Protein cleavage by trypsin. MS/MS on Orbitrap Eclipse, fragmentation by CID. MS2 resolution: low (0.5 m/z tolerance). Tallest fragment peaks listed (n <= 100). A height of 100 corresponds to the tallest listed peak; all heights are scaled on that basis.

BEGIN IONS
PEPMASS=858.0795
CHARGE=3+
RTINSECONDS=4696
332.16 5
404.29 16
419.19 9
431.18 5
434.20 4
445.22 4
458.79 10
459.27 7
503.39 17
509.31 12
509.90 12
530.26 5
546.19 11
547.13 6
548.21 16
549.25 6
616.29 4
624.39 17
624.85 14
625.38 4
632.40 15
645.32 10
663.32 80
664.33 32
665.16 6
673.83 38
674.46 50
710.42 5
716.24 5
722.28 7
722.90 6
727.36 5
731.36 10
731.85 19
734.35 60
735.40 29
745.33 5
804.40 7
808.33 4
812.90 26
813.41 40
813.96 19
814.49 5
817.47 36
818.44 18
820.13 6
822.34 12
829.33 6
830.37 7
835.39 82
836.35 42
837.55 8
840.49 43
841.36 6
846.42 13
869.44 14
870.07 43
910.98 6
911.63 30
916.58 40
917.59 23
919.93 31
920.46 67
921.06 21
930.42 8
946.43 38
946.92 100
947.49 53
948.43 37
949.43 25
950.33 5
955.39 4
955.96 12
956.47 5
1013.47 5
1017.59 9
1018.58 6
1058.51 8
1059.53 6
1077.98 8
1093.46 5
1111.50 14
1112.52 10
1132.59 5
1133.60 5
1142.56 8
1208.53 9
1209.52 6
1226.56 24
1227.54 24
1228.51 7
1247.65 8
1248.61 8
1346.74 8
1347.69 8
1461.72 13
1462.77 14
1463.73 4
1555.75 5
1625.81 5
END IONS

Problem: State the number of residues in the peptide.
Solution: 20 residues in total.

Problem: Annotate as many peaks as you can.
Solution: y3+ 419.19; y4+ 548.21; y5+ 663.32; y5++ 332.16; y6+ 734.35; y7+ 835.39; y8+ 948.43; y9+ 1111.50; y10+ 1226.56; y13+ 1555.75; b1+ 404.29; b2+ 503.39; b3+ 632.40; b5+ 817.47; b6+ 916.58; b6++ 458.79; b7+ 1017.59; b7++ 509.31; b8+ 1132.59; b9+ 1247.65; b9++ 624.39; b10+ 1346.74; b10++ 673.83; b11+ 1461.72; b11++ 731.85; b12++ 812.90; b14++ 920.46; b15++ 955.96; y4-H2O+ 530.26; y5-H2O+ 645.32; y6-H2O+ 716.24; y8-H2O+ 930.42; y9-H2O+ 1093.46; y10-H2O+ 1208.53; b14-H2O++ 910.98; b15-H2O++ 946.43; b13++ or y15-H2O++ 869.44; y4+ isotope 549.25; y5+ isotope 664.33; y6+ isotope 735.40; b5+ isotope 818.44; y7+ isotope 836.35; b6+ isotope 917.59; y8+ isotope 949.43; b7+ isotope 1018.58; y9+ isotope 1112.52; b11+ isotope 1462.77

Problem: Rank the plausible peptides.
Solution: [TMTpro]-VVEGQVTDDVDYLTADEEDR (99%)

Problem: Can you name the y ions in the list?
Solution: y3, y4, y5, y6, y7, y8, y9, y10 and y13.

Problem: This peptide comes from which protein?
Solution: DNA-directed RNA polymerase subunit beta (rpoB, A0A291QE99), residues 505 to 524.